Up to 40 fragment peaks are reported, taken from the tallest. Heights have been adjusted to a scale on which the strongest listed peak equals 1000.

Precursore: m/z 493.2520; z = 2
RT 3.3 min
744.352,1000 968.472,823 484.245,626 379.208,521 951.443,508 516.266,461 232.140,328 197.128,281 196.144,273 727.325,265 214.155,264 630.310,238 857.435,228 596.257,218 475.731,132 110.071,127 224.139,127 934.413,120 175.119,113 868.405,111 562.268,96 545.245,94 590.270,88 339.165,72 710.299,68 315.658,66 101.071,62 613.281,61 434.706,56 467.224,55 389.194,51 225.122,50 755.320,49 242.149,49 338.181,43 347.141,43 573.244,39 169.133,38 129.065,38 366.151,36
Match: QLNNHFGR (99%)
Modified residues: none
Monoisotopic mass: 984.4890 Da
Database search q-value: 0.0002
Precursor neutral mass: 984.489 Da
Order not fixed by the main ion series: none
Labelled peaks: a1 101.07, imm H 110.07, y1 175.12, a2 214.16, b2-H2O 224.14, b2-NH3 225.12, y2 232.14, b2 242.15, y5 2+ 315.66, b3-H2O 338.18, b3-NH3 339.17, int. NNH 366.15, y3 379.21, precursor-H2O 2+ 484.25, y4 516.27, b5-NH3 590.27, y5-NH3 613.28, y5 630.31, y6-NH3 727.33, y6 744.35, y7 857.44

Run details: Proteolysis: trypsin. Analysis was carried out on Orbitrap Fusion Lumos.